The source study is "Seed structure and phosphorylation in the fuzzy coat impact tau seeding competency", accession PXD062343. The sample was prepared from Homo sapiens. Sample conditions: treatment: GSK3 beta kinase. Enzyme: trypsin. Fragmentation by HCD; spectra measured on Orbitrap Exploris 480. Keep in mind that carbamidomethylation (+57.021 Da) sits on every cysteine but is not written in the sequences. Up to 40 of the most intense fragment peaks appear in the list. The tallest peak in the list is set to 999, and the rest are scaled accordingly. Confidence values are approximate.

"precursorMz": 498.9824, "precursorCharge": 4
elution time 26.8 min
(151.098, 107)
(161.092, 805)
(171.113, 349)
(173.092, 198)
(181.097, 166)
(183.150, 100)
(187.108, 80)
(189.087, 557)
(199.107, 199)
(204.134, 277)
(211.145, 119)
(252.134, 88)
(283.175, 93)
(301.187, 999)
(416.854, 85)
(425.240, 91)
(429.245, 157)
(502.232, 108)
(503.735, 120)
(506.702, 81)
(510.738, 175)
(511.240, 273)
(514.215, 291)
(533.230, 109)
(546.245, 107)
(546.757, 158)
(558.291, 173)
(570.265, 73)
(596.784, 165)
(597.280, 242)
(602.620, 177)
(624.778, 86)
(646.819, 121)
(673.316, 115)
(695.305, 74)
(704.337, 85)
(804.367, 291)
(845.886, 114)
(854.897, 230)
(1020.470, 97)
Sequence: STPTAEDVTAPLVDEGAPGK, carrying a calcium ion in place of two protons (+37.947 Da) at an undetermined site
Confidence in the match: 0.40
Next best: none found
Observed mass: 1991.900 Da
Fragment annotation: 151.098 [y3++], 161.092 [a2], 171.113 [internal TP-CO], 173.092 [internal TA], 181.097 [internal TP-H2O], 183.150 [internal PL-CO], 187.108 [y2-NH3], 189.087 [b2], 199.107 [internal TP], 204.134 [y2], 211.145 [internal PL], 283.175 [y3-H2O], 301.187 [y3], 429.245 [y5], 510.738 [y10++], 514.215 [internal PTAED], 558.291 [y6], 596.784 [y12++], 597.280 [y12++ 13C], 845.886 [y17-NH3++], 1020.470 [y10]